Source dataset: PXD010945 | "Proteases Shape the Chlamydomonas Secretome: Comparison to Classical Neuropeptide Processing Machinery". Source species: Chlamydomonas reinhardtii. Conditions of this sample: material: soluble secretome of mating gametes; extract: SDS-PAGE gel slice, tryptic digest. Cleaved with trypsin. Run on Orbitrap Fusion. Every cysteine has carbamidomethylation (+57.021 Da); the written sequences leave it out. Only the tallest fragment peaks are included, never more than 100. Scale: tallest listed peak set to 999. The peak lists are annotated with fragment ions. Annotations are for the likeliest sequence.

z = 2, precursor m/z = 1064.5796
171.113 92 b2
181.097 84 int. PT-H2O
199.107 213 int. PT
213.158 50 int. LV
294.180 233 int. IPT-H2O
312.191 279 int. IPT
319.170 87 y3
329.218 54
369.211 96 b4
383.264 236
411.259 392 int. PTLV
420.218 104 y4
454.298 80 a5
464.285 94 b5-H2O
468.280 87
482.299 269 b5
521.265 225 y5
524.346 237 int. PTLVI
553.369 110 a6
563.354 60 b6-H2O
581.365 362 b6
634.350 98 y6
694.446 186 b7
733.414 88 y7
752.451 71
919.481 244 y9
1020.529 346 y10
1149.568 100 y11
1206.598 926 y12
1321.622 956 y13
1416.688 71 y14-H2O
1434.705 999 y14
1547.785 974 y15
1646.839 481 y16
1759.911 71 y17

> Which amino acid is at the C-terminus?
R = arginine.

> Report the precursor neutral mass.
Applying (m/z − 1.00728) × 2 yields 2127.145 Da.

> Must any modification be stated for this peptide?
The answer is no.

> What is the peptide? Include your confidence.
1) GIPTLVILDGETGEVITTSGR, 99%